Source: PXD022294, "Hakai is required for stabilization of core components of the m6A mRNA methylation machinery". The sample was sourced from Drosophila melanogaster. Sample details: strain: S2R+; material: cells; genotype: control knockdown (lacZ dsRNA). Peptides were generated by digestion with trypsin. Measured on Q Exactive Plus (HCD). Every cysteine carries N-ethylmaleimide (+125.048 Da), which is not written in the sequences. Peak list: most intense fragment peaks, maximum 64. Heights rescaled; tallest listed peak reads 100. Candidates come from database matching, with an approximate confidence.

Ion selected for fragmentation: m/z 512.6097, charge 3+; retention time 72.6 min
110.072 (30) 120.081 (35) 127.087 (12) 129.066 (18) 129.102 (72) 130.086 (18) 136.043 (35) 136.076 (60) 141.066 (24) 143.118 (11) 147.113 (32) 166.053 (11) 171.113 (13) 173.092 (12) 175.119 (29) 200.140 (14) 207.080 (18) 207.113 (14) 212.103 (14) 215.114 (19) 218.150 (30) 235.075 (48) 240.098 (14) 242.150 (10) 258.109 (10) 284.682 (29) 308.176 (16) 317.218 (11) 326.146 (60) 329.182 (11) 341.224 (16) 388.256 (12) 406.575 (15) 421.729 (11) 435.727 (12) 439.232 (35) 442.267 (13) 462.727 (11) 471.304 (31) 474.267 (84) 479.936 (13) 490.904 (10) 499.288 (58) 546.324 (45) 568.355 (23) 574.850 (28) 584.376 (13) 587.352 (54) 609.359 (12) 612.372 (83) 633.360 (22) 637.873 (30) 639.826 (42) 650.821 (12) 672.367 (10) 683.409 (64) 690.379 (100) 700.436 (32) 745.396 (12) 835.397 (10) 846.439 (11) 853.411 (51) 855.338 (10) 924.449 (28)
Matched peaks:
ion	m/z
y_1	147.113
y_2	218.150
y_3	317.218
y_4	388.256
y_6	546.324
y_7	633.360
y_8	690.379
y_9	853.411
y_10	924.449
y_10^2	462.727
b_2	200.140
b_3	329.182
b_4	442.267
b_5	499.288
b_6	612.372
b_7	683.409
b_8	846.439
y_1-H2O	129.102
y_1-NH3	130.086
y_7-H2O^2	308.176
y_8-H2O	672.367
y_9-H2O	835.397
a_6	584.376
internal-GIA	242.150
Rank 1: KAEIGIAM[+31.9898]GSGTAVAK - fairly high, 90%
Modifications: dioxidation on M8 | Formula: C64H114N18O23S | Error: +3.1 ppm | Intensity explained: 43% | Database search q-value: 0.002 | Source protein: Calcium-transporting ATPase sarcoplasmic/endoplasmic reticulum type (SERCA, P22700)